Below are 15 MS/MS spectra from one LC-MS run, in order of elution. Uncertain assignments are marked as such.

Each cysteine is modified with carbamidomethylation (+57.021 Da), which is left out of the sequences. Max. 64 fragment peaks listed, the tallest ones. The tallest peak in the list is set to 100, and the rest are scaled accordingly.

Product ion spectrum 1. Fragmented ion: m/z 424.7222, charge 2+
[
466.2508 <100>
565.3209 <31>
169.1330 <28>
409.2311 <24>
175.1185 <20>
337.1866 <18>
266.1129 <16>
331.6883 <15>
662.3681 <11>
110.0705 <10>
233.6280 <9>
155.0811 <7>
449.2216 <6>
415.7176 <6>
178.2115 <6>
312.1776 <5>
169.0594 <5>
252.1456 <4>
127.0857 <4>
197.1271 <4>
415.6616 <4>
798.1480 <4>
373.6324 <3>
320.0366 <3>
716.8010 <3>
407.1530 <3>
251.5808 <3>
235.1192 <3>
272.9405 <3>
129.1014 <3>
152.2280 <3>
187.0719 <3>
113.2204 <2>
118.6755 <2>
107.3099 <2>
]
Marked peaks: 175.1185 is y1, 312.1776 is y2, 409.2311 is y3, 466.2508 is y4, 233.6280 is y4++, 565.3209 is y5, 662.3681 is y6, 331.6883 is y6++, 187.0719 is b2, 449.2216 is y4-NH3, 169.0594 is b2-H2O, 266.1129 is b3-H2O, 415.7176 is p-H2O++, 127.0857 is int GP-CO, 155.0811 is int GP, 169.1330 is int PV-CO, 197.1271 is int PV, 235.1192 is int PH, 110.0705 is immonium H
First choice: EGPVGPHR
Reliability: 99%
Modified residues: none
Calculated monoisotopic mass: 847.4300 Da
Cleavages seen: 6 of 7

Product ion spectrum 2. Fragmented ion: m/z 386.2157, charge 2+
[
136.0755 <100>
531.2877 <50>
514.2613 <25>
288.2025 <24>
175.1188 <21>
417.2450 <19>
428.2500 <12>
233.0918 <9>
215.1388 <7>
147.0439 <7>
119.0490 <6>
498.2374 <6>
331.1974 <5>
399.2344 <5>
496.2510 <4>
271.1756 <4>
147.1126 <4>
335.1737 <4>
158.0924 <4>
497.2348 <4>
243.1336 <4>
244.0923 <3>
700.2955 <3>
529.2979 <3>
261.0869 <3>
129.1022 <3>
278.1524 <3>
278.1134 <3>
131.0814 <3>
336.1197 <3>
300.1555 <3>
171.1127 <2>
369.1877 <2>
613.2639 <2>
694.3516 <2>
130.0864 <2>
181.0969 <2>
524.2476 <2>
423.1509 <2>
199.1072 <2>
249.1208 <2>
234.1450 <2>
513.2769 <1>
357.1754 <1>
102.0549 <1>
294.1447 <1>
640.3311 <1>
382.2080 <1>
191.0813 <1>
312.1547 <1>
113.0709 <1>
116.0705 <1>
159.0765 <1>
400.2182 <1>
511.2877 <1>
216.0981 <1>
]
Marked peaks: 147.1126 is y1, 234.1450 is y2, 331.1974 is y3, 428.2500 is y4, 529.2979 is y5, 243.1336 is b2, 129.1022 is y1-H2O, 130.0864 is y1-NH3, 511.2877 is y5-H2O, 640.3311 is y6-H2O, 215.1388 is a2, 102.0549 is immonium E
First choice: LETPPSK
Reliability: 90%
Modified residues: none
Calculated monoisotopic mass: 770.4174 Da
Cleavages seen: 5 of 6

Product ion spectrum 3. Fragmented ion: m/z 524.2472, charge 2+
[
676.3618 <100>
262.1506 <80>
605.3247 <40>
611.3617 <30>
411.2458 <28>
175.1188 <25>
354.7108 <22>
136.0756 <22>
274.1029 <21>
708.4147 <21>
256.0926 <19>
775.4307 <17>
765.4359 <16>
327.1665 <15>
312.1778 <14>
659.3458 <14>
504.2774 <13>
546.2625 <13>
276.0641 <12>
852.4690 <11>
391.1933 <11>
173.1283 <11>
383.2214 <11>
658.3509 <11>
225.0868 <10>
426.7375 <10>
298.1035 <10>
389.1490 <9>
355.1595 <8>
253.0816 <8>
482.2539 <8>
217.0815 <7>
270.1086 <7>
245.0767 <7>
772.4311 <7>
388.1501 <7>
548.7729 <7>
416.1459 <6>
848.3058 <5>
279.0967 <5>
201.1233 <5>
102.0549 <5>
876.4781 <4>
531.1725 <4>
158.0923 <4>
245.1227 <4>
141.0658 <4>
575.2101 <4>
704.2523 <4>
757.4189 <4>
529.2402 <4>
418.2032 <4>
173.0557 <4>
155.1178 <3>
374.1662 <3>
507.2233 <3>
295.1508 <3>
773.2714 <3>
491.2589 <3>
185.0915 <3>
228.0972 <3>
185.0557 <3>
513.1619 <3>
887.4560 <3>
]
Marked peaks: 175.1188 is y1, 418.2032 is y4, 546.2625 is y5, 659.3458 is y6, 772.4311 is y7, 887.4560 is y8, 276.0641 is b2, 389.1490 is b3, 158.0923 is y1-NH3, 529.2402 is y5-NH3, 102.0549 is immonium E
First choice: CDLIQEGGR
Reliability: 90%
Modified residues: only the fixed ones
Calculated monoisotopic mass: 1046.4815 Da
Cleavages seen: 6 of 8
Likely co-fragmented peptide: GDTVATLSER, 2+, precursor 524.77. Ions: 173.0557 is b2, 274.1029 is b3, 391.1933 is y3, 504.2774 is y4, 605.3247 is y5, 676.3618 is y6, 775.4307 is y7, 876.4781 is y8

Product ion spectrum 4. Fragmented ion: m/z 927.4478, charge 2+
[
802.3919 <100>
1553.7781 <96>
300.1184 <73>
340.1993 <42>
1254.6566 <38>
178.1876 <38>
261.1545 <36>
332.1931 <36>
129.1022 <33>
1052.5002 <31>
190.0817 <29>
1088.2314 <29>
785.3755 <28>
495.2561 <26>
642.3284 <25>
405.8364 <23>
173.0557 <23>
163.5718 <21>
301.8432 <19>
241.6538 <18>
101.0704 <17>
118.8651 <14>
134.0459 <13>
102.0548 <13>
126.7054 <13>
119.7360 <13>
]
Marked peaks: 261.1545 is y2, 802.3919 is y7, 1254.6566 is y11, 1553.7781 is y14, 173.0557 is b2, 1052.5002 is b10, 129.1022 is y1-H2O, 785.3755 is y7-NH3, 300.1184 is int PSD, 340.1993 is int PNK, 101.0704 is immonium Q, 102.0548 is immonium E
First choice: DGQPSDPNKLPSVEENK
Reliability: 90%
Modified residues: none
Calculated monoisotopic mass: 1852.8803 Da
Cleavages seen: 5 of 16

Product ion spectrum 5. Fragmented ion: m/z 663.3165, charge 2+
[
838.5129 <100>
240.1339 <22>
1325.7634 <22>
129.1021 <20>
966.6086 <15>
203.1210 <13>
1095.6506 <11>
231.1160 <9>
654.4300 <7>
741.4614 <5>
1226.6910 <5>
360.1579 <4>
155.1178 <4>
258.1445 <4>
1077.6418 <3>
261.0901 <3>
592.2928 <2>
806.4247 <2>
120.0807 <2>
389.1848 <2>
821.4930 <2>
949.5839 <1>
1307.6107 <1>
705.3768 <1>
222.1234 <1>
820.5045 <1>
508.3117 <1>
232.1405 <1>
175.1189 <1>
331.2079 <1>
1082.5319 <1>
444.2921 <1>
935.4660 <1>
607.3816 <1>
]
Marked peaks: 592.2928 is y5, 705.3768 is y6, 806.4247 is y7, 935.4660 is y8, 1082.5319 is y9, 129.1021 is y1-H2O, 120.0807 is immonium F
First choice: QDFETLSQETK
Reliability: 90%
Modified residues: none
Calculated monoisotopic mass: 1324.6147 Da
Cleavages seen: 5 of 10
Likely co-fragmented peptide: VMEKPSPLLVGR, 2+, precursor 663.38. Ions: 175.1189 is y1, 231.1160 is b2, 232.1405 is y2, 331.2079 is y3, 360.1579 is b3, 444.2921 is y4, 654.4300 is y6, 741.4614 is y7, 838.5129 is y8, 966.6086 is y9, 1095.6506 is y10, 1226.6910 is y11

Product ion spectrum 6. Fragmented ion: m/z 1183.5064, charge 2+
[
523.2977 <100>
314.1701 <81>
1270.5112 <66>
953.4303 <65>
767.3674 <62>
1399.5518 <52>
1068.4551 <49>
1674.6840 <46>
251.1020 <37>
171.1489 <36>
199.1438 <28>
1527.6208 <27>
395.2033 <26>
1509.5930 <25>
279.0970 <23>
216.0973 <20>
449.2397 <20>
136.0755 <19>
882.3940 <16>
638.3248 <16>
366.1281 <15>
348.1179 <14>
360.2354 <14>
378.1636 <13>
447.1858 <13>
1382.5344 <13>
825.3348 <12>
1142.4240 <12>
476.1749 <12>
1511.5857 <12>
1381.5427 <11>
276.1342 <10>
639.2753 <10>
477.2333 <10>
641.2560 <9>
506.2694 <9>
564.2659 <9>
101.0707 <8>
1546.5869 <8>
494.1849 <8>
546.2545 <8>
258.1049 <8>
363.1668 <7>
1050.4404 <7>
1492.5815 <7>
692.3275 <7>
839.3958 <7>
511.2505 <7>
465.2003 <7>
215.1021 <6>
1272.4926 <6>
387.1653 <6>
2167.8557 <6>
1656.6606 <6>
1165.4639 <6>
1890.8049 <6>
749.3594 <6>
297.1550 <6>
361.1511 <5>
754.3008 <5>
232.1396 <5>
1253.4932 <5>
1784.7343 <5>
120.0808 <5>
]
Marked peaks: none made
First choice: no confident match

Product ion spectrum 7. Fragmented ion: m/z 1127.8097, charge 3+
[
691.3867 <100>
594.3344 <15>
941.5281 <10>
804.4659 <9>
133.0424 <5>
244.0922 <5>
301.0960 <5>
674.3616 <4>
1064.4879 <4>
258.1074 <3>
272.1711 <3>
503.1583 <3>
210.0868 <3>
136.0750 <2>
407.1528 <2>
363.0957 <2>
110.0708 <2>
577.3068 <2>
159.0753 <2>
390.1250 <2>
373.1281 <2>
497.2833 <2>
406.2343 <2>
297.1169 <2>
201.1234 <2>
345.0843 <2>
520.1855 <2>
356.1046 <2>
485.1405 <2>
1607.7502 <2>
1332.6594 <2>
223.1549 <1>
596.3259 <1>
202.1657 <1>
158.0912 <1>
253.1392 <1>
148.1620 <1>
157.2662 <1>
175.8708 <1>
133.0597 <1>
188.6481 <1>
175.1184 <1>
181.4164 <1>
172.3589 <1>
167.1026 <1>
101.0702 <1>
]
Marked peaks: 175.1184 is y1, 272.1711 is y2, 497.2833 is y4, 594.3344 is y5, 691.3867 is y6, 804.4659 is y7, 941.5281 is y8, 1332.6594 is y11, 159.0753 is b2, 158.0912 is y1-NH3, 577.3068 is y5-NH3, 674.3616 is y6-NH3, 301.0960 is b3-H2O, 503.1583 is b5-H2O, 201.1234 is int SL, 244.0922 is int DQ, 258.1074 is int QE, 345.0843 is int CSD-H2O, 363.0957 is int CSD, 407.1528 is int YDQ, 101.0702 is immonium Q, 110.0708 is immonium H, 133.0424 is immonium C(cam), 136.0750 is immonium Y
First choice: GTCSDQEYDQYSLEDEEEFDHLPPPQPR
Reliability: 90%
Modified residues: only the fixed ones
Calculated monoisotopic mass: 3380.4052 Da
Cleavages seen: 9 of 27

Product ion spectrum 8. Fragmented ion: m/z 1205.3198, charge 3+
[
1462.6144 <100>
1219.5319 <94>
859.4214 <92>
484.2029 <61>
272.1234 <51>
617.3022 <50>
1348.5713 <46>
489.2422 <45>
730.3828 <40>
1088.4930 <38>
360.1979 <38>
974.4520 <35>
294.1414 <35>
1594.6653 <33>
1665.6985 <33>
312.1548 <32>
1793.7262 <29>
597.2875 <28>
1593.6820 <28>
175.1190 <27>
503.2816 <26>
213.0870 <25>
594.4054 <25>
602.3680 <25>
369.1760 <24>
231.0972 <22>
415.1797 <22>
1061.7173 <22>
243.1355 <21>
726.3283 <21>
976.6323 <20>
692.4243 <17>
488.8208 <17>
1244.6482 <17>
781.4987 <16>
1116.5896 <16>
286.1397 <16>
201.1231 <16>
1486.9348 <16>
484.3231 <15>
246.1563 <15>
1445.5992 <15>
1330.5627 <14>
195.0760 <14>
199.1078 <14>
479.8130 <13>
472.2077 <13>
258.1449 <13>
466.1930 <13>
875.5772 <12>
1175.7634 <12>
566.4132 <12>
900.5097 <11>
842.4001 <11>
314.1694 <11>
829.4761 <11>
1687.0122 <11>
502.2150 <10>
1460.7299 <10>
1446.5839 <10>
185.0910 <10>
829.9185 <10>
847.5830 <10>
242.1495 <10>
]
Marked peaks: 503.2816 is y4, 829.4761 is y7, 900.5097 is y8, 1116.5896 is y10, 1244.6482 is y12, 1460.7299 is y14, 829.9185 is y16++, 594.4054 is b5, 875.5772 is b8, 976.6323 is b9, 488.8208 is b9++, 258.1449 is y2-NH3, 243.1355 is y4-H2O++, 479.8130 is b9-H2O++, 692.4243 is b13-H2O++, 566.4132 is a5, 847.5830 is a8
First choice: RKPVLPALTINPTIAEGPSPTSEGASEANLVDLQK
Reliability: 90%
Modified residues: none
Calculated monoisotopic mass: 3612.9363 Da
Cleavages seen: 10 of 34
Likely co-fragmented peptide: ETVGDLEAMNEMNDELQENAR, 2+, precursor 1204.52. Ions: 175.1190 is y1, 231.0972 is b2, 246.1563 is y2, 360.1979 is y3, 489.2422 is y4, 502.2150 is b5, 617.3022 is y5, 730.3828 is y6, 859.4214 is y7, 974.4520 is y8, 1088.4930 is y9, 1219.5319 is y10, 1348.5713 is y11, 1462.6144 is y12

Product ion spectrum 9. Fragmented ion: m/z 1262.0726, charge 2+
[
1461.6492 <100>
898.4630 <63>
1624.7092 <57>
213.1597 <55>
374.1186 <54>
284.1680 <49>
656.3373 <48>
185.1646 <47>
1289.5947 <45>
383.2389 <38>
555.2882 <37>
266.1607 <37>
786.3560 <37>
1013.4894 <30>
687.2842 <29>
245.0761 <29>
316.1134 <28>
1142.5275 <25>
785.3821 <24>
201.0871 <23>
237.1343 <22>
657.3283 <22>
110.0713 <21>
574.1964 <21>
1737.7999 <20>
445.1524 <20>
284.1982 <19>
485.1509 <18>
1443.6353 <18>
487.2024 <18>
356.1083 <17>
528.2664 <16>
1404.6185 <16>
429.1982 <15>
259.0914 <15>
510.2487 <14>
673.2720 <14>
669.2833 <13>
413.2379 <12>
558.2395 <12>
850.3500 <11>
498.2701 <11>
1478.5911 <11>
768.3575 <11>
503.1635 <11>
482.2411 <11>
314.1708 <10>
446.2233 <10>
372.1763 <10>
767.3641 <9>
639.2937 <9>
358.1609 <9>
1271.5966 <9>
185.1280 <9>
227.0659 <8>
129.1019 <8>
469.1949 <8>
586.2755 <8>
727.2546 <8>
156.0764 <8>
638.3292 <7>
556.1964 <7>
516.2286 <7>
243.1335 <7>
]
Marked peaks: 284.1680 is y2, 383.2389 is y3, 498.2701 is y4, 555.2882 is y5, 656.3373 is y6, 785.3821 is y7, 898.4630 is y8, 1013.4894 is y9, 1142.5275 is y10, 1289.5947 is y11, 1404.6185 is y12, 1461.6492 is y13, 1624.7092 is y14, 1737.7999 is y15, 213.1597 is b2, 284.1982 is b3, 413.2379 is b4, 528.2664 is b5, 786.3560 is b7, 129.1019 is y1-H2O, 266.1607 is y2-H2O, 638.3292 is y6-H2O, 767.3641 is y7-H2O, 768.3575 is y7-NH3, 1271.5966 is y11-H2O, 1443.6353 is y13-H2O, 510.2487 is b5-H2O, 639.2937 is b6-H2O, 185.1646 is a2, 185.1280 is int LA, 201.0871 is int AE, 227.0659 is int ED-H2O, 237.1343 is int VH, 243.1335 is int EL, 245.0761 is int ED, 259.0914 is int EE, 314.1708 is int LAE, 316.1134 is int AED, 356.1083 is int EDE-H2O, 358.1609 is int EDL, 372.1763 is int EEL, 374.1186 is int EDE, 429.1982 is int LAED, 487.2024 is int DEEL, 503.1635 is int EDEE, 110.0713 is immonium H
First choice: VLAEDEELYGDFEDLETGDVHK
Reliability: 99%
Modified residues: none
Calculated monoisotopic mass: 2522.1337 Da
Cleavages seen: 18 of 21

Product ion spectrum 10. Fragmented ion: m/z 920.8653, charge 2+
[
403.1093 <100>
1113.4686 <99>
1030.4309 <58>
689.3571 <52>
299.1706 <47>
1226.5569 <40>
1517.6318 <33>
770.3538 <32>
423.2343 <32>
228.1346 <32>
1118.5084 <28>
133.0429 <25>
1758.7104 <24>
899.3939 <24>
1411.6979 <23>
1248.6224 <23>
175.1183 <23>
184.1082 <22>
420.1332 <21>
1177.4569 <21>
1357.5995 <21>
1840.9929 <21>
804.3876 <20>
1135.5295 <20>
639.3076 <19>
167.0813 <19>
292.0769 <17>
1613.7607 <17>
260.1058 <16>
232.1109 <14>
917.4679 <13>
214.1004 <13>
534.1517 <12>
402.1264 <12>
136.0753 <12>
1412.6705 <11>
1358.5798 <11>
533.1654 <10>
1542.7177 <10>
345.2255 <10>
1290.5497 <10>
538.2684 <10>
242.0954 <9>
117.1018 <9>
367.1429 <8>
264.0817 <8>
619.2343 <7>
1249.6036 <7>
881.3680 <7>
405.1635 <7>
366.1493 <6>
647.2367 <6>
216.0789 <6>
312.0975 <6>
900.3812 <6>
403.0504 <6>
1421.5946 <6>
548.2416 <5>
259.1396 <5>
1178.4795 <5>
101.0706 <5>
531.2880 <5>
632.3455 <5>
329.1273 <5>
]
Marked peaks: 175.1183 is y1, 423.2343 is y3, 538.2684 is y4, 639.3076 is y5, 770.3538 is y6, 899.3939 is y7, 1030.4309 is y8, 1177.4569 is y9, 1290.5497 is y10, 1421.5946 is y11, 260.1058 is b2, 420.1332 is b3, 259.1396 is y2-NH3, 881.3680 is y7-H2O, 1113.4686 is y9-CH4SO, 1226.5569 is y10-CH4SO, 1357.5995 is y11-CH4SO, 1517.6318 is y12-CH4SO, 242.0954 is b2-H2O, 402.1264 is b3-H2O, 403.1093 is b3-NH3, 533.1654 is b4-H2O, 534.1517 is b4-NH3, 647.2367 is b5-NH3, 101.0706 is a1, 232.1109 is a2, 405.1635 is int CMI, 133.0429 is immonium C(cam)
First choice: QMCMIM[Oxidation]MEMTDFTR
Reliability: 99%
Modified residues: oxidation on M6
Calculated monoisotopic mass: 1839.7156 Da
Cleavages seen: 11 of 13

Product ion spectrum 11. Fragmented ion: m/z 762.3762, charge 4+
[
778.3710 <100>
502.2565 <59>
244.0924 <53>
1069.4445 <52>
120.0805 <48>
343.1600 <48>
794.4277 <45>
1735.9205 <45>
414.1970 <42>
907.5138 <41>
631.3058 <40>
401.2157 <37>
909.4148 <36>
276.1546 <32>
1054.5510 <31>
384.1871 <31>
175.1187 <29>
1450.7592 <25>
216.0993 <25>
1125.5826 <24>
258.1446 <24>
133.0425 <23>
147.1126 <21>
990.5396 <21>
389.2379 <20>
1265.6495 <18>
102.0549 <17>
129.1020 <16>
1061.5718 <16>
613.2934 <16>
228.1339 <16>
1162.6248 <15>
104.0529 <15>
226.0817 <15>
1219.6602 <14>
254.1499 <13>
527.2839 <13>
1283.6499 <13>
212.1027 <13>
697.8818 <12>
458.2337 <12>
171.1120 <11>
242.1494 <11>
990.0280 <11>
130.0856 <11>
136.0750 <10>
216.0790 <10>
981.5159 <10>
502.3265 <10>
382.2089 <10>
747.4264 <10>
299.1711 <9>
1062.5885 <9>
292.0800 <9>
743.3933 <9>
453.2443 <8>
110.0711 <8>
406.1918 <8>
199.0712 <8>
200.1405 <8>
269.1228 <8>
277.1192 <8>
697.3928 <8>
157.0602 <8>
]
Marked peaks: 175.1187 is y1, 401.2157 is y3, 502.2565 is y4, 631.3058 is y5, 778.3710 is y6, 909.4148 is y7, 1069.4445 is y8, 244.0924 is b2, 343.1600 is b3, 414.1970 is b4, 527.2839 is b5, 1735.9205 is b16, 384.1871 is y3-NH3, 613.2934 is y5-H2O, 226.0817 is b2-H2O, 216.0993 is a2, 171.1120 is int VA, 200.1405 is int NL-CO, 228.1339 is int NL, 242.1494 is int LQ, 254.1499 is int PGV, 277.1192 is int FE, 292.0800 is int CM, 102.0549 is immonium E, 104.0529 is immonium M, 110.0711 is immonium H, 120.0805 is immonium F, 133.0425 is immonium C(cam)
First choice: NEVAILQNLHHPGVVNLECMFETPER
Reliability: 90%
Modified residues: only the fixed ones
Calculated monoisotopic mass: 3045.4801 Da
Cleavages seen: 12 of 25

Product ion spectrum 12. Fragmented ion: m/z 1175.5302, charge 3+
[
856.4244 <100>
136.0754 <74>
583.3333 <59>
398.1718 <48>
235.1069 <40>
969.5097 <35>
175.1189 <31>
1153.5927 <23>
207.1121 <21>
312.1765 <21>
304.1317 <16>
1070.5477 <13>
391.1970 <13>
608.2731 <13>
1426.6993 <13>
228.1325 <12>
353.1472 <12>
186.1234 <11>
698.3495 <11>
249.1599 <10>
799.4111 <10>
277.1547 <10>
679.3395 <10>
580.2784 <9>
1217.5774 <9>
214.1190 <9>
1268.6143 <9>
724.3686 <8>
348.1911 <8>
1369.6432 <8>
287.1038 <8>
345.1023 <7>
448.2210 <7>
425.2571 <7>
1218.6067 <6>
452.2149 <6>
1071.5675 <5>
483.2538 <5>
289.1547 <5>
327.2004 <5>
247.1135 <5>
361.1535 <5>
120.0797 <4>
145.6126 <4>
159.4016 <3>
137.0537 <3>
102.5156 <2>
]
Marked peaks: 175.1189 is y1, 312.1765 is y2, 425.2571 is y3, 583.3333 is y5, 698.3495 is y6, 799.4111 is y7, 856.4244 is y8, 969.5097 is y9, 1070.5477 is y10, 1217.5774 is y11, 235.1069 is b2, 398.1718 is b3, 724.3686 is b6, 391.1970 is y7-H2O++, 1153.5927 is y11-CH4SO, 1268.6143 is y12-CH4SO, 608.2731 is b5-NH3, 207.1121 is a2, 186.1234 is int NV-CO, 214.1190 is int NV, 228.1325 is int LN, 249.1599 is int YL-CO, 277.1547 is int YL, 304.1317 is int VGM[Oxidation], 327.2004 is int LNV, 345.1023 is int DND, 348.1911 is int AYL, 361.1535 is int GM[Oxidation]VG, 120.0797 is immonium F, 136.0754 is immonium Y
First choice: YAYLNVVGM[Oxidation]VGSIDNDFCGTDM[Oxidation]TIGTDSALHR
Reliability: 90%
Modified residues: oxidation on M9 and oxidation on M22
Calculated monoisotopic mass: 3523.5694 Da
Cleavages seen: 13 of 31

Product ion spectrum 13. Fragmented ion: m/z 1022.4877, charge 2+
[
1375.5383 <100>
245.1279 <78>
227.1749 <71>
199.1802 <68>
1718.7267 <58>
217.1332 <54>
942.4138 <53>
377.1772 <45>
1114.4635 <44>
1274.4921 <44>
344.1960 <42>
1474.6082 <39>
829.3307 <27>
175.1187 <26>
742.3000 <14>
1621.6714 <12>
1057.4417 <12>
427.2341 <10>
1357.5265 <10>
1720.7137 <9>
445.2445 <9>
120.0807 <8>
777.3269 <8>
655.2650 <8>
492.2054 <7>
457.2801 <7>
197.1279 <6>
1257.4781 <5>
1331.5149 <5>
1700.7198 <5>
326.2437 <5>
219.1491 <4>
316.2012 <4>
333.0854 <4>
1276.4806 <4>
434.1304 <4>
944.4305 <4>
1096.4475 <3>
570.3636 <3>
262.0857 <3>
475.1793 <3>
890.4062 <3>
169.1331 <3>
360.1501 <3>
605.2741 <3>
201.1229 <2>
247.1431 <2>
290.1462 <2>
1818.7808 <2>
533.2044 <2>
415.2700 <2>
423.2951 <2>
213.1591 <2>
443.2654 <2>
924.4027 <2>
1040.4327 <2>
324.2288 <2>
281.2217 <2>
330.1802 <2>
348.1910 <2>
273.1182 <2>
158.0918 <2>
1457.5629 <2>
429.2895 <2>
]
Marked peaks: 175.1187 is y1, 290.1462 is y2, 377.1772 is y3, 492.2054 is y4, 655.2650 is y5, 742.3000 is y6, 829.3307 is y7, 942.4138 is y8, 1057.4417 is y9, 1114.4635 is y10, 1274.4921 is y11, 1375.5383 is y12, 1474.6082 is y13, 1621.6714 is y14, 1718.7267 is y15, 227.1749 is b2, 326.2437 is b3, 423.2951 is b4, 570.3636 is b5, 158.0918 is y1-NH3, 273.1182 is y2-NH3, 360.1501 is y3-NH3, 475.1793 is y4-NH3, 924.4027 is y8-H2O, 1096.4475 is y10-H2O, 1357.5265 is y12-H2O, 1700.7198 is y15-H2O, 199.1802 is a2, 169.1331 is int VP-CO, 197.1279 is int VP, 201.1229 is int VT, 213.1591 is int IV, 217.1332 is int PF-CO, 219.1491 is int FV-CO, 245.1279 is int PF, 247.1431 is int FV, 262.0857 is int TC, 330.1802 is int FVT-H2O, 333.0854 is int CGD, 344.1960 is int VPF, 348.1910 is int FVT, 434.1304 is int TCGD, 443.2654 is int VPFV, 445.2445 is int PFVT, 457.2801 is int IVPF, 605.2741 is int PFVTC, 120.0807 is immonium F
First choice: IIVPFVTCGDLSSYDSDR
Reliability: 99%
Modified residues: only the fixed ones
Calculated monoisotopic mass: 2042.9619 Da
Cleavages seen: 16 of 17

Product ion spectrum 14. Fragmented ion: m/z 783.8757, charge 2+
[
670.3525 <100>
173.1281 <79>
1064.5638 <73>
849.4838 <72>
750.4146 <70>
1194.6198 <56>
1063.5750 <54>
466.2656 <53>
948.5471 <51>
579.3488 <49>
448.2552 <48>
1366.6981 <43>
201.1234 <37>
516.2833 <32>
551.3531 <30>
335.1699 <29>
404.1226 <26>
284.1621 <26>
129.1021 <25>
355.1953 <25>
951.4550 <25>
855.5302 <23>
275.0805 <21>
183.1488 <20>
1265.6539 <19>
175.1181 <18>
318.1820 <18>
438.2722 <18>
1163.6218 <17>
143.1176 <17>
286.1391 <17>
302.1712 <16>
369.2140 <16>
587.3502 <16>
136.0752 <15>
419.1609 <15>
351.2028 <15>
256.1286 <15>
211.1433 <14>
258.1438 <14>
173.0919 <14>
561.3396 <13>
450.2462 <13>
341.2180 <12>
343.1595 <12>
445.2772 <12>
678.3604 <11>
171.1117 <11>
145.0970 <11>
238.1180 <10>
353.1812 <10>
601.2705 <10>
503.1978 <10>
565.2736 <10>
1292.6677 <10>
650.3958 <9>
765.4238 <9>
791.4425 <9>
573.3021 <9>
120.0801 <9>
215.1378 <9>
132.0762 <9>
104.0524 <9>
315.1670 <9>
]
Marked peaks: 175.1181 is y1, 450.2462 is y3, 565.2736 is y4, 678.3604 is y5, 791.4425 is y6, 1064.5638 is y8, 1163.6218 is y9, 1292.6677 is y10, 275.0805 is b2, 404.1226 is b3, 503.1978 is b4, 573.3021 is y9-H2O++, 120.0801 is immonium F
First choice: NCEVLCLIDQFR
Reliability: 99%
Modified residues: only the fixed ones
Calculated monoisotopic mass: 1565.7330 Da
Cleavages seen: 8 of 11

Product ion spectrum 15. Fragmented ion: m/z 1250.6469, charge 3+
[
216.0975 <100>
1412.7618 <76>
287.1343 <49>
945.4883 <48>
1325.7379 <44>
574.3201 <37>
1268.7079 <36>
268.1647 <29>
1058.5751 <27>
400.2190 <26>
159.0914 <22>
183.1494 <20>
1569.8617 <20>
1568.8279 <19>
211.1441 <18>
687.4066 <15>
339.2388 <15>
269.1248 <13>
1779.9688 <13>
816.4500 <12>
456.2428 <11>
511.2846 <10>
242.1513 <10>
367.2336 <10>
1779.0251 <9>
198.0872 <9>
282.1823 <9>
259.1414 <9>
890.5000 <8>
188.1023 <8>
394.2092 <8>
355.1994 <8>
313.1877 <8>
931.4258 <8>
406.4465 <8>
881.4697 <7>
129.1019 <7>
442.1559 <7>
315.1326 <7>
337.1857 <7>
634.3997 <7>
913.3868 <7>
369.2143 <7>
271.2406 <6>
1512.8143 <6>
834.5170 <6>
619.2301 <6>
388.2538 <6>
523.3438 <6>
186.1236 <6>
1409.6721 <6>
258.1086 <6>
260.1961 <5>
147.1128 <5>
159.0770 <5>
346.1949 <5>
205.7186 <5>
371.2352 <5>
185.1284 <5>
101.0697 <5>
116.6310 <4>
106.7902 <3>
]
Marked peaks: 147.1128 is y1, 260.1961 is y2, 388.2538 is y3, 574.3201 is y5, 687.4066 is y6, 816.4500 is y7, 945.4883 is y8, 1058.5751 is y9, 1268.7079 is y11, 1325.7379 is y12, 1412.7618 is y13, 216.0975 is b2, 287.1343 is b3, 400.2190 is b4, 129.1019 is y1-H2O, 371.2352 is y3-NH3, 198.0872 is b2-H2O, 269.1248 is b3-H2O, 913.3868 is b9-NH3, 1409.6721 is b14-H2O, 188.1023 is a2, 259.1414 is a3, 159.0770 is int AS, 183.1494 is int PL-CO, 185.1284 is int AI, 186.1236 is int GK, 211.1441 is int PL, 242.1513 is int IQ, 258.1086 is int QE, 268.1647 is int PLG, 282.1823 is int PLA, 313.1877 is int AIQ, 315.1326 is int GEQ, 339.2388 is int KPL, 355.1994 is int SGPL, 367.2336 is int PLGV, 369.2143 is int PLAS, 456.2428 is int PLASS, 511.2846 is int PLGVSG, 101.0697 is immonium Q, 159.0914 is immonium W
First choice: NTAIQESDASQGKPLASSWPLGVSGPLIEELGEQLK
Reliability: 90%
Modified residues: none
Calculated monoisotopic mass: 3748.9159 Da
Cleavages seen: 14 of 35

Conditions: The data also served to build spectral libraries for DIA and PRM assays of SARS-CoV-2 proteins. Digest: trypsin. Data acquired on Orbitrap Fusion Lumos.